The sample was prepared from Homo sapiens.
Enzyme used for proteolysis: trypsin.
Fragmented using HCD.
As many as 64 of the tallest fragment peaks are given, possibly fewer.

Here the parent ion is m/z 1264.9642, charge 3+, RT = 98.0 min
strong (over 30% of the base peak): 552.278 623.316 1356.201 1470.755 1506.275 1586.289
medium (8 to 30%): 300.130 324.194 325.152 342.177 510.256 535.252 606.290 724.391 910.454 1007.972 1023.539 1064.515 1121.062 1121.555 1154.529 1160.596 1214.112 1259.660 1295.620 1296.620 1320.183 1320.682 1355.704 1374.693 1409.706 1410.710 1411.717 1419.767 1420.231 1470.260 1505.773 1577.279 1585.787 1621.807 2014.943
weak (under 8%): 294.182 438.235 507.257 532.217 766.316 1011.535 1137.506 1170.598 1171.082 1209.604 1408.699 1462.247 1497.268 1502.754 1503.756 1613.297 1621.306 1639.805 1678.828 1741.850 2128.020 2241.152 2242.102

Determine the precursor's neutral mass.
By the relation M = (m/z − 1.00728) × 3, M is 3791.871 Da.

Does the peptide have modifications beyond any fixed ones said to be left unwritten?
Yes, the peptide carries cyclisation to pyroglutamate on the N-terminus, carbamidomethylation on C7 and carbamidomethylation on C19.

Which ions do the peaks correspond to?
{"294.182": "y2 +FK", "510.256": "y4 +SE", "724.391": "y6 +TL", "910.454": "y8 +GE", "1023.539": "y9 +L", "1160.596": "y10 +H", "1259.660": "y11 +V", "1374.693": "y12 +D", "1502.754": "y13 +Q", "1639.805": "y14 +H", "2014.943": "y17 +NC[Carbamidomethyl]T", "1007.972": "y17++", "2128.020": "y18 +L", "1064.515": "y18++", "1121.062": "y19++ +L", "1170.598": "y20++ +V", "1214.112": "y21++ +S", "1320.183": "y23++ +IV", "1355.704": "y24++ +A", "1470.260": "y26++ +TQ", "1505.773": "y27++ +A", "1621.306": "y29++ +AC[Carbamidomethyl]", "324.194": "b3 +[Gln->pyro-Glu]-QVI", "438.235": "b4 +N", "552.278": "b5 +N", "623.316": "b6 +A", "1154.529": "b11", "1585.787": "b29++", "1621.807": "y14-H2O", "1410.710": "y25-H2O++", "1497.268": "y27-NH3++", "535.252": "b5-NH3", "606.290": "b6-NH3", "766.316": "b7-NH3", "1137.506": "b11-NH3", "1577.279": "b29-NH3++", "1741.850": "b32-NH3++", "300.130": "internal NNA", "342.177": "internal INN", "1121.555": "y19++ 13C", "1320.682": "y23++ 13C", "1356.201": "y24++ 13C", "1470.755": "y26++ 13C", "1503.756": "y13 13C", "1506.275": "y27++ 13C", "1586.289": "b29++ 13C"}

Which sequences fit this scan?
[Gln->pyro-Glu]-QVINNAC[Carbamidomethyl]ATQAIVSVLLNC[Carbamidomethyl]THQDVHLGETLSEFK
Estimated probability: 99%
Alternatives: -

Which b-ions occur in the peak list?
b3, b4, b5, b6, b11 and b29.